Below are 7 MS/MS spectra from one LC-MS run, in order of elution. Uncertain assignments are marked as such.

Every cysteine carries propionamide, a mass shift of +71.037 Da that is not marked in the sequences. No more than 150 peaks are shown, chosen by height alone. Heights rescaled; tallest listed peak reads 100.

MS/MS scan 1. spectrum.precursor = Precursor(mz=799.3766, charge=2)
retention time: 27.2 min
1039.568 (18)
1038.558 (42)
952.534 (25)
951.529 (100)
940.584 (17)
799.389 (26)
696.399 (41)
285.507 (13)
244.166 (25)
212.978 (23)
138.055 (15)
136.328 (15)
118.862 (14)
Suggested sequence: GDDSGGASPSAPVQGAPK
Reliability: 60%
Other contenders: -
Peak identities:
244.166	y2
696.399	y7
951.529	y10
1038.558	y11
952.534	y10 isotope
1039.568	y11 isotope

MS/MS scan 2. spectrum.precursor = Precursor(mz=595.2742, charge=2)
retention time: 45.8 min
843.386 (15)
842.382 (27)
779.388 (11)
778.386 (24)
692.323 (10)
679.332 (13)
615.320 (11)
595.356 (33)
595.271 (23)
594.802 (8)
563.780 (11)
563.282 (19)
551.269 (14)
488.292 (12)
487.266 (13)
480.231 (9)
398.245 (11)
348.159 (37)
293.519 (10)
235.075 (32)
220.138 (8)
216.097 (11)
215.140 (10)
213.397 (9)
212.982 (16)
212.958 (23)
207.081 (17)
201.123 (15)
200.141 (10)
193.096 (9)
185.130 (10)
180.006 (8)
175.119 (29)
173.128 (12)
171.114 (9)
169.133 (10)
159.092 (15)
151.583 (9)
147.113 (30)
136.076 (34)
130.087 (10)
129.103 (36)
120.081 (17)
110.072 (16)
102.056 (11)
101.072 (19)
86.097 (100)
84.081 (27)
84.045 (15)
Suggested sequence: M[Oxidation]SIYQAM[Oxidation]WK
Reliability: 99%
Other contenders: -
PTMs: oxidation on M1 and oxidation on M7
Precursor error: +2.6 ppm
Peak identities:
147.113	y1
480.231	y3
551.269	y4
679.332	y5
842.382	y6
235.075	b2
348.159	b3
129.103	y1-H2O
130.087	y1-NH3
487.266	y4-CH4SO
778.386	y6-CH4SO
207.081	a2
595.271	parent²⁺
173.128	internal SI-CO
201.123	internal SI
84.045	imm Q-NH3
84.081	imm K-NH3
86.097	imm L/I
101.072	imm Q
136.076	imm Y
159.092	imm W
779.388	y6-CH4SO isotope
843.386	y6 isotope

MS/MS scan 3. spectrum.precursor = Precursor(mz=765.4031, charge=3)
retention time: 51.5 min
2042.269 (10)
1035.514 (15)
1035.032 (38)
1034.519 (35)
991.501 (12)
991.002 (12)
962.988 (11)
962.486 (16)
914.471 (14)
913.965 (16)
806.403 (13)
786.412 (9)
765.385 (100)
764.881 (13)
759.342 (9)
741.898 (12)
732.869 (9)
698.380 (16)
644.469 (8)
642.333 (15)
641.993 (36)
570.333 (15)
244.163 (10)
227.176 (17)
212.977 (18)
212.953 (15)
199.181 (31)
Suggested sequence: LLSGPSQESPQTLEKEPQGLR
Reliability: 90%
Other contenders: -
PTMs: none
Precursor error: -1.7 ppm
Peak identities:
570.333	y5
698.380	y12²⁺
741.898	y13²⁺
913.965	y16²⁺
962.486	y17²⁺
991.002	y18²⁺
1034.519	y19²⁺
227.176	b2
199.181	a2
914.471	y16²⁺ isotope
962.988	y17²⁺ isotope
991.501	y18²⁺ isotope

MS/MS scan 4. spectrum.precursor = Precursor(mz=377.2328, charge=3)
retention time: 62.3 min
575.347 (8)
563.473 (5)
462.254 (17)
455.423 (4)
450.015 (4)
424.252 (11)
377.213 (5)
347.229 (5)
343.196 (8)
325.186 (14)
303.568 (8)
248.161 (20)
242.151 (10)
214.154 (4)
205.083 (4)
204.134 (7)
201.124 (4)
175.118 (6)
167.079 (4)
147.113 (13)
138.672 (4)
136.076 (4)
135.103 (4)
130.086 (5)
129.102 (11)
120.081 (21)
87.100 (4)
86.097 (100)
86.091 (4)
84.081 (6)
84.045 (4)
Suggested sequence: LQTVILDVTK
Reliability: 99%
Other contenders: -
PTMs: none
Precursor error: +1.0 ppm
Peak identities:
147.113	y1
248.161	y2
347.229	y3
462.254	y4
575.347	y5
242.151	b2
343.196	b3
129.102	y1-H2O
130.086	y1-NH3
325.186	b3-H2O
424.252	b4-H2O
214.154	a2
201.124	internal TV
84.045	imm Q-NH3
84.081	imm K-NH3
86.097	imm L/I
87.100	imm L/I isotope

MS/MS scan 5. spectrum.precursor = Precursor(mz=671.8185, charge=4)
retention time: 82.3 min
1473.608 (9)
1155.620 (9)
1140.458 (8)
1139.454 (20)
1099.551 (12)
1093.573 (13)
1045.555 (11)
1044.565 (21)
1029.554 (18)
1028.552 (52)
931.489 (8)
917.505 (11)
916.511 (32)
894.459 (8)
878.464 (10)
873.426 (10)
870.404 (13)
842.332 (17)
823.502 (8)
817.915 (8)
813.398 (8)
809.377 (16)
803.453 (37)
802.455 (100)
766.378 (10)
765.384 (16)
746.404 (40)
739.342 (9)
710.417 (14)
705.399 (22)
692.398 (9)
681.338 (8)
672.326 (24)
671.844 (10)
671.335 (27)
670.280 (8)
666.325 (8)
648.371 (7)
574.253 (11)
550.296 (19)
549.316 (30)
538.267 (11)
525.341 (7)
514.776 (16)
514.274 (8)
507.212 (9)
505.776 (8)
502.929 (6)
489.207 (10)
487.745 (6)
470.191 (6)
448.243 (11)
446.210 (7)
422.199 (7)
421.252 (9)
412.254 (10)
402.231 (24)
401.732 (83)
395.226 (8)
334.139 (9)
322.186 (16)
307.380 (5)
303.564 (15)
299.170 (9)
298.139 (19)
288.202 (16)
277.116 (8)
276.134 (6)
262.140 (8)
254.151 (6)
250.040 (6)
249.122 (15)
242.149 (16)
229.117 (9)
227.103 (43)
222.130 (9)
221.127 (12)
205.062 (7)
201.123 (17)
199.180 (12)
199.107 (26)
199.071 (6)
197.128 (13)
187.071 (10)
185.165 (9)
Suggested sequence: AGGSSFYGDPAEFEGLAPEPGVQVFR
Reliability: 90%
Other contenders: -
PTMs: none
Precursor error: -3.9 ppm
Peak identities:
322.186	y2
421.252	y3
549.316	y4
648.371	y5
705.399	y6
802.455	y7
401.732	y7²⁺
931.489	y8
1028.552	y9
514.776	y9²⁺
550.296	y10²⁺
873.426	y16²⁺
507.212	b6
842.332	b9
1139.454	b12
505.776	y9-H2O²⁺
489.207	b6-H2O
298.139	internal PAE
334.139	internal FEG
402.231	y7²⁺ isotope
803.453	y7 isotope
1029.554	y9 isotope
1140.458	b12 isotope
Likely also present: QLAVLGAGLM[Oxidation]GAGIAQVSVDK, charge 3, m/z 672.04; its peaks: b2 242.149, y2 262.140, b4 412.254, b5 525.341, b8 710.417, y7 746.404, b9 823.502, y9 916.511, y11 1044.565, b13 1155.620

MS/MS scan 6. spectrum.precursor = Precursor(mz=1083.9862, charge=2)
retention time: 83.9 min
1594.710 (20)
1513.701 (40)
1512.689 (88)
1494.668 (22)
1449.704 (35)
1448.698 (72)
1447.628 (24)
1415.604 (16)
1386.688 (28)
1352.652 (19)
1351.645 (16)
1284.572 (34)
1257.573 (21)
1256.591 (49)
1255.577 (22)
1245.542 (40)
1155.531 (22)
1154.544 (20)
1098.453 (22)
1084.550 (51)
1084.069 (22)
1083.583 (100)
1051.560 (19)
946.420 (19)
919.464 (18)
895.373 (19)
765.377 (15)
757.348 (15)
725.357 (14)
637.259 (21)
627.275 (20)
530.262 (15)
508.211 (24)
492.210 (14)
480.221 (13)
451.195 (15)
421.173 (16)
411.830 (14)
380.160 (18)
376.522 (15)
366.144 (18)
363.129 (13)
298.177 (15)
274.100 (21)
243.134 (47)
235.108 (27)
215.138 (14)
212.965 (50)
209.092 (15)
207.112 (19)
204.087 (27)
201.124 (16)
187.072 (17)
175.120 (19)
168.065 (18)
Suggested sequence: YAGESFPGIFDAM[Oxidation]FDIENK
Reliability: 90%
Other contenders: -
PTMs: oxidation on M13
Precursor error: -1.7 ppm
Peak identities:
765.377	y6
1245.542	y10
1512.689	y13
235.108	b2
421.173	b4
508.211	b5
1255.577	b12
895.373	y7-NH3
1351.645	y12-CH4SO
1448.698	y13-CH4SO
1494.668	y13-H2O
637.259	b6-H2O
207.112	a2
530.262	internal PGIFD
1352.652	y12-CH4SO isotope
1449.704	y13-CH4SO isotope
1513.701	y13 isotope

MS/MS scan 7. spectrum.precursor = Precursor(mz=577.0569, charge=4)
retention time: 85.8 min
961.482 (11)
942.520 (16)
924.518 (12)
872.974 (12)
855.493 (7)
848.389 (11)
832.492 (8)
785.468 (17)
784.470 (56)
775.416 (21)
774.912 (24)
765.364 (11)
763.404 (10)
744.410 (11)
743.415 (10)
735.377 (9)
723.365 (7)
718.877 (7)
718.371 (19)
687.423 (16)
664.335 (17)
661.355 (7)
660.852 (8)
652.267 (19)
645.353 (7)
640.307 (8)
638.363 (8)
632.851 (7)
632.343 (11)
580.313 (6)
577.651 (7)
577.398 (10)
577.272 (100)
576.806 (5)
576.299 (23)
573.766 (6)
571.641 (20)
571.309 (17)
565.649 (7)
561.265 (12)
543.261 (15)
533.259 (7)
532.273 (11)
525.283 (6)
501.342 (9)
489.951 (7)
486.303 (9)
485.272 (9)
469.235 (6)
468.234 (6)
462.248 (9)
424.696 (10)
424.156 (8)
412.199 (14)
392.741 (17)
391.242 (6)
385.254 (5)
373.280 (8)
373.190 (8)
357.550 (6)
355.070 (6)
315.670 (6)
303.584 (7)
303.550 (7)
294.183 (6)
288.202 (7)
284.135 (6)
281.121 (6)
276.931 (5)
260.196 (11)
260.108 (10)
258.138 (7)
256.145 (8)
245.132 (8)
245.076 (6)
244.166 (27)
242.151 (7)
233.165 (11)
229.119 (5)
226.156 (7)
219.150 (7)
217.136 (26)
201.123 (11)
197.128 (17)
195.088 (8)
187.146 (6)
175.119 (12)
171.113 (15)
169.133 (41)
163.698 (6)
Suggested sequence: LMQSTPVIDGHNDLPWQLLK
Reliability: 99%
Other contenders: -
PTMs: none
Precursor error: +2.1 ppm
Peak identities:
260.196	y2
373.280	y3
187.146	y3²⁺
501.342	y4
687.423	y5
784.470	y6
392.741	y6²⁺
632.343	y10²⁺
660.852	y11²⁺
718.371	y12²⁺
774.912	y13²⁺
872.974	y15²⁺
245.132	b2
373.190	b3
561.265	b5
543.261	b5-H2O
640.307	b6-H2O
217.136	a2
412.199	internal PWQ
424.156	internal DGHN
525.283	internal LPWQ
638.363	internal PWQLL
661.355	y11²⁺ isotope
718.877	y12²⁺ isotope
775.416	y13²⁺ isotope
785.468	y6 isotope

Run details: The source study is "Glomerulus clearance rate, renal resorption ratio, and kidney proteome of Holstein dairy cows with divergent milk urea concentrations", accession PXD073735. This one is from Bos taurus. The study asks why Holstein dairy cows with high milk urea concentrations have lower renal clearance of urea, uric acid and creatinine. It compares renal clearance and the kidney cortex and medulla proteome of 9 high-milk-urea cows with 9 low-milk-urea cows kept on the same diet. Conditions of this sample: strain: German Holstein; material: kidney cortex and medulla; medium: total mixed ration, 15% crude protein. The protease used was trypsin. Data were collected on Q Exactive HF.